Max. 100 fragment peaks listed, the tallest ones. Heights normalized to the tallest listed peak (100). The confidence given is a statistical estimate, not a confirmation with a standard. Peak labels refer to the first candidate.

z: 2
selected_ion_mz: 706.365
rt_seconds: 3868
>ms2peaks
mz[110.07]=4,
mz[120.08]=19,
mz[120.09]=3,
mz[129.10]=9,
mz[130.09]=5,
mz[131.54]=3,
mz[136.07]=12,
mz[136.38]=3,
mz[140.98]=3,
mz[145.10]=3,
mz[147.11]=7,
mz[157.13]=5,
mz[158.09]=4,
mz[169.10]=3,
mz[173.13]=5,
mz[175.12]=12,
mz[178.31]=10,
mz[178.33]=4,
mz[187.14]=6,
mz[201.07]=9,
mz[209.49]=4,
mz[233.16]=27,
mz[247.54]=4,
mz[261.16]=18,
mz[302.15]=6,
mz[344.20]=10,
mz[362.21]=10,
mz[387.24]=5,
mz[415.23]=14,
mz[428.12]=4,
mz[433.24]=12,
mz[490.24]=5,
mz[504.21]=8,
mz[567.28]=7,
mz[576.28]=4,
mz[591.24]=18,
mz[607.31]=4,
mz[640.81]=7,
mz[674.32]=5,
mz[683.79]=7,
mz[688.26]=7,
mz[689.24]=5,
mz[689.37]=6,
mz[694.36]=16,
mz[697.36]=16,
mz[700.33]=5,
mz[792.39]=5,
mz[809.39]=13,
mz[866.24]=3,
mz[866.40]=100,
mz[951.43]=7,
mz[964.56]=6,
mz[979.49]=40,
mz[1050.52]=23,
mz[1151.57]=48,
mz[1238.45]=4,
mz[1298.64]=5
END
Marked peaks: {"175.12": "y1+", "607.31": "y5+", "694.36": "y6+", "809.39": "y7+", "866.40": "y8+", "979.49": "y9+", "490.24": "y9++", "1050.52": "y10+", "1151.57": "y11+", "576.28": "y11++", "1298.64": "y12+", "261.16": "b2+", "362.21": "b3+", "433.24": "b4+", "158.09": "y1-NH3+", "567.28": "y11-H2O++", "640.81": "y12-H2O++", "344.20": "b3-H2O+", "415.23": "b4-H2O+", "233.16": "a2+", "697.36": "precursor-H2O++", "120.08": "immonium F"}
Ranked matches: {"IFTAIGDSTSMIR": 0.99}
Modifications: none
Molecular formula: C61H102N16O20S
Calculated mass: 1410.7177 Da
Matched intensity: 67%
Bond coverage: 9 of 12
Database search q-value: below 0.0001
Order taken from the database: T9-I12

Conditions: Organisms in this study: Yarrowia lipolytica and Rhodotorula toruloides. Proteolysis was carried out with trypsin. Fragmentation was carried out by HCD.